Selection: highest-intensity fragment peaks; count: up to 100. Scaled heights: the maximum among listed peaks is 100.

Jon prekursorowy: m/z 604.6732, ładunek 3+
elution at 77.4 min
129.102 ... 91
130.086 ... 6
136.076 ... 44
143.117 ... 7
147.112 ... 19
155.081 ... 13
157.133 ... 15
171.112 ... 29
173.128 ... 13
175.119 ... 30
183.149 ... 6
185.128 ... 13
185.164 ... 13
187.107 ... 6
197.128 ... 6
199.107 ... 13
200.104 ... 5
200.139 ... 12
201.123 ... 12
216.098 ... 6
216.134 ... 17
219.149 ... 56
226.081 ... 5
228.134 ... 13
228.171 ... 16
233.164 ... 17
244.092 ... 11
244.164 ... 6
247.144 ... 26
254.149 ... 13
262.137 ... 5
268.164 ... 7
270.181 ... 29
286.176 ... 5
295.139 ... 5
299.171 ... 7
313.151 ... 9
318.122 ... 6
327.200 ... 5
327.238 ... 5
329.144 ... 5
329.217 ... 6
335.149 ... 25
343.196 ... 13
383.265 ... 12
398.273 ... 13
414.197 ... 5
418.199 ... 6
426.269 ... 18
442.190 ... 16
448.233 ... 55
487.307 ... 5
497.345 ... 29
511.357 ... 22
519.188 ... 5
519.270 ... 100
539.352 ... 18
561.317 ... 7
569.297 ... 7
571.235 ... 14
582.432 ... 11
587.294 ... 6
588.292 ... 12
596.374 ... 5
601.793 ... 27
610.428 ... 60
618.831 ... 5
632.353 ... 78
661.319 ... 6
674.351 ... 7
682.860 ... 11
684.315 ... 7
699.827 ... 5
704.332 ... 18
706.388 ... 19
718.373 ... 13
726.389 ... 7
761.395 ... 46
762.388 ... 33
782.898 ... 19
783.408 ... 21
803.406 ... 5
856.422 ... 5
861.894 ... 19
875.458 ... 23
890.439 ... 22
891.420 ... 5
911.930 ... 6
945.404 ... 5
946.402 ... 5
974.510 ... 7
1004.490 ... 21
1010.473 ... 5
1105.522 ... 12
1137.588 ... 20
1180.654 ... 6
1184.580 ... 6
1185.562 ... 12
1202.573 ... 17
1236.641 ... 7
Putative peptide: VKVAVIPTNEELAIC(cam)R, confident, 99%
PTMs: carbamidomethylation on C15; Elemental formula: C79H138N22O24S; Calculated mass: 1810.9975 Da; Mass error: +0.1 ppm; Intensity explained: 42%; Bond coverage: 14 of 15; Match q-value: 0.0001; Precursor neutral mass: 1810.998 Da; Order not shown by the fragments: V1-K2
Marked peaks:
175.12  y1
335.15  y2
448.23  y3
519.27  y4
632.35  y5
761.40  y6
890.44  y7
1004.49  y8
1105.52  y9
1202.57  y10
601.79  y10++
228.17  b2
327.24  b3
398.27  b4
497.35  b5
610.43  b6
1180.65  b11
318.12  y2-NH3
1184.58  y10-H2O
1185.56  y10-NH3
582.43  a6
270.18  internal VAV
295.14  internal PTN-H2O
313.15  internal PTN
383.27  internal VAVI
442.19  internal PTNE
571.24  internal PTNEE
684.32  internal PTNEEL

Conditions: The proteins underwent trypsin digestion.